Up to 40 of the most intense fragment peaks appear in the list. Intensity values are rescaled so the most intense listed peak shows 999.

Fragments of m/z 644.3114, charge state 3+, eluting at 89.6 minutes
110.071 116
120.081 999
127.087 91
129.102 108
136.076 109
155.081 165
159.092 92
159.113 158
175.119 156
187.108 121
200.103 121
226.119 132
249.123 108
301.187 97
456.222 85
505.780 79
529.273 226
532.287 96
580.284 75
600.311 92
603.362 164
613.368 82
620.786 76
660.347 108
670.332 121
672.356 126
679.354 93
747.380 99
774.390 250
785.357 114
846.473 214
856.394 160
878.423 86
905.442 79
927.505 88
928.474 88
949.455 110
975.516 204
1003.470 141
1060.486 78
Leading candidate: RFLDQNPGFADQYFGR
Probability: 99%
Monoisotopic mass: 1929.9122 Da
Source protein: Rod cGMP-specific 3',5'-cyclic phosphodiesterase subunit beta (PDE6B, P23439)
Taxon: Bos taurus
Measured neutral mass: 1929.912 Da
Order not fixed by the main ion series: R1-D4, Q12-G15
Peak identities: {"immonium F": 120.081, "int PG-28": 127.087, "immonium Y": 136.076, "int PG": 155.081, "y1": 175.119, "b8-17^2": 456.222, "b4": 532.287, "b5": 660.347, "y5": 670.332, "b6": 774.390, "y6": 785.357, "y7": 856.394, "y8": 1003.470, "y9": 1060.486}

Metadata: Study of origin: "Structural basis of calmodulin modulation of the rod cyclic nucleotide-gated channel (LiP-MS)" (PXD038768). Sample organism: Bos taurus. Recorded for this sample: material: rod outer segment membranes. The peptides result from digestion with trypsin. Instrument: Orbitrap Exploris 480, HCD.